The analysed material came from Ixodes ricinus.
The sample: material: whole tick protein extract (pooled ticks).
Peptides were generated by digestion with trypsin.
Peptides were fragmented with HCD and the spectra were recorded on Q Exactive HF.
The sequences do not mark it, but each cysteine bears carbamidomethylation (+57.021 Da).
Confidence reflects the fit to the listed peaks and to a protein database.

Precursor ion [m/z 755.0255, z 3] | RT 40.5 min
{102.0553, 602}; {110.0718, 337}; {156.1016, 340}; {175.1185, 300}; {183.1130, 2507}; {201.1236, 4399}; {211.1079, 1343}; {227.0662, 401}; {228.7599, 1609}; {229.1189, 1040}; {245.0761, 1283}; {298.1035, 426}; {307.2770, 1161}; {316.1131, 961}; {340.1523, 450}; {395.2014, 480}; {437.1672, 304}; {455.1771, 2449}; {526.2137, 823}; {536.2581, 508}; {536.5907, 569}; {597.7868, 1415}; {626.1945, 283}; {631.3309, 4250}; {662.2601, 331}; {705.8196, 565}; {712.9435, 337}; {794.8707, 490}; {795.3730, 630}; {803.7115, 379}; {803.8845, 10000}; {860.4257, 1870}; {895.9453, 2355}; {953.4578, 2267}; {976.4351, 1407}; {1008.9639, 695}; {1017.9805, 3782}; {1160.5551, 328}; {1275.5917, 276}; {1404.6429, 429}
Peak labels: 175.1185 y1 +R, 395.2014 y3 +YG, 631.3309 y5 +HV, 803.8845 y13²⁺, 860.4257 y14²⁺ +L, 895.9453 y15²⁺ +A, 953.4578 y16²⁺ +D, 1017.9805 y17²⁺ +E, 229.1189 b2 +EV, 795.3730 y13-NH3²⁺, 211.1079 b2-H2O, 340.1523 b3-H2O, 455.1771 b4-H2O, 526.2137 b5-H2O, 102.0553 a1, 201.1236 a2, 227.0662 int. ED-H2O, 245.0761 int. ED, 298.1035 int. EDA-H2O, 316.1131 int. EDA, 110.0718 immonium H
Rank 1: EVEDALPITDRDYDHVYGR, 0.90
Modifications: none | Matched intensity: 74% | Neutral mass: 2262.055 Da | Order not shown by the fragments: E1-V2, P7-D14, H15-V16, Y17-G18